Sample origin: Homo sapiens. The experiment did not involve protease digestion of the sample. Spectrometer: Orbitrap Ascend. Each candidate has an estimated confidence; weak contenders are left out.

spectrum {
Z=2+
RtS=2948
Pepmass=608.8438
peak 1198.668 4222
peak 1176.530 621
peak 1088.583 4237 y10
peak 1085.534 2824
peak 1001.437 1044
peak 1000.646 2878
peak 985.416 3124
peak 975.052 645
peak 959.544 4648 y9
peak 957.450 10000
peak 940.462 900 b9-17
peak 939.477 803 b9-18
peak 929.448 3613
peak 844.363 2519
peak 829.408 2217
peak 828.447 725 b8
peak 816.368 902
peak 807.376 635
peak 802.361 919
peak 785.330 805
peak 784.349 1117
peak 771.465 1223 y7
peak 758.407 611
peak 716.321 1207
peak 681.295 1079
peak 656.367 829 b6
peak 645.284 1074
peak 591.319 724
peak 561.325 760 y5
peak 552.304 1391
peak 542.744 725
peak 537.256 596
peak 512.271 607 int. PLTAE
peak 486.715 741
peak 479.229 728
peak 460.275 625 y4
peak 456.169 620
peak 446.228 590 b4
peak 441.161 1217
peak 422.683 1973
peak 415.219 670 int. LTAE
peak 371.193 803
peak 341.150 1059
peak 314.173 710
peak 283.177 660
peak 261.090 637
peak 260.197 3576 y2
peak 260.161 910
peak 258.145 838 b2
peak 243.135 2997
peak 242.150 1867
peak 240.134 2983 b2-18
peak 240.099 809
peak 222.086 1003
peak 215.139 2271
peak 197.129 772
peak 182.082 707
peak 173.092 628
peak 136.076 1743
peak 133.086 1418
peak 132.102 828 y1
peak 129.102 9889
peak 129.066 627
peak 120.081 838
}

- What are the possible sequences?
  {"KETSPLTAEKL": 0.99}